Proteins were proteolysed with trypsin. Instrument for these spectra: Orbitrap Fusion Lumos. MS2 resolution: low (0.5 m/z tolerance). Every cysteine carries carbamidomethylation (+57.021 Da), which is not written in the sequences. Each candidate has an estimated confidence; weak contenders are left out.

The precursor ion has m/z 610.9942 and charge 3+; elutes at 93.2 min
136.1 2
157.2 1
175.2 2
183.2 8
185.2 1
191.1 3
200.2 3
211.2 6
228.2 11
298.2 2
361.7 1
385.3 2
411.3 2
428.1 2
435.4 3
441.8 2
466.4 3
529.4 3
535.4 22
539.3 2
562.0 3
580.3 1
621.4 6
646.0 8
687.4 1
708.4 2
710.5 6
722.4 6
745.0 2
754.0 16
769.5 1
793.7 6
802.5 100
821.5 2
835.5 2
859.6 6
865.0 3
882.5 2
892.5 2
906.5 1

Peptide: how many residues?
The peptide has 16 residues.

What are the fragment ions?
m/z 200.2: a2
m/z 211.2: b2-NH3
m/z 228.2: b2
m/z 435.4: y3
m/z 535.4: y14+++
m/z 621.4: y5
m/z 646.0: y11++
m/z 710.5: y12++
m/z 722.4: y6
m/z 754.0: y13++
m/z 802.5: y14++
m/z 859.6: y15++

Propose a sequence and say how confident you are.
1. LNPSEIRDALTGELFR | secure